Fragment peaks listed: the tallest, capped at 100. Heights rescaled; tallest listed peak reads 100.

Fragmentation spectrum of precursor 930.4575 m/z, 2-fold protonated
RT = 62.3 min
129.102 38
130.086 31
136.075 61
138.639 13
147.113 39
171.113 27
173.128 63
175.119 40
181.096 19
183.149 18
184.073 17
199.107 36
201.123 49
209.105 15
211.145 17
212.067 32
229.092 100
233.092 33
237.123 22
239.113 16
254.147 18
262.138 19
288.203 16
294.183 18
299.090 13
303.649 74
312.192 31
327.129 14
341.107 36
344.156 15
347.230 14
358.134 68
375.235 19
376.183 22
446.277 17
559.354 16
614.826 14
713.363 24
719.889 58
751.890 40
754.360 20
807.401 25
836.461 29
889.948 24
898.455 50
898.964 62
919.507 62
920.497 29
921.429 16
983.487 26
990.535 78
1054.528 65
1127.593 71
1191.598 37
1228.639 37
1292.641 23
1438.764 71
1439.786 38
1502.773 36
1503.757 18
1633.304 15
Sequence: NNEPLTHAM(ox)YNLASLR - secure
Modifications: oxidation on M9 | Monoisotopic mass: 1858.8996 Da | Precursor error: +0.5 ppm | Share of listed intensity explained: 53% | Protein match: ATP-dependent RNA helicase DHX30 (DHX30, Q7L2E3) | Residues: 321-336 | Neutral mass: 1858.900 Da
Labelled peaks: [(175.119, "y1"), (288.203, "y2"), (375.235, "y3"), (446.277, "y4"), (559.354, "y5"), (836.461, "y7"), (983.487, "y8"), (1054.528, "y9"), (1191.598, "y10"), (1292.641, "y11"), (1502.773, "y13"), (751.890, "y13^2+"), (229.092, "b2"), (358.134, "b3"), (990.535, "y9-CH4SO"), (1127.593, "y10-CH4SO"), (1228.639, "y11-CH4SO"), (719.889, "y13-CH4SO^2+"), (807.401, "y14-H2O^2+"), (212.067, "b2-NH3"), (341.107, "b3-NH3"), (898.455, "prec-CH4SO^2+"), (294.183, "int PLT-H2O"), (312.192, "int PLT"), (136.075, "imm Y"), (898.964, "prec-CH4SO^2+ isotope")]

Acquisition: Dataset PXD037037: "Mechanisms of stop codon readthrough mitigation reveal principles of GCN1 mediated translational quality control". The study covers Caenorhabditis elegans and Homo sapiens. The proteins had been digested by trypsin. Tandem mass spectra were obtained on Q Exactive HF by means of HCD fragmentation.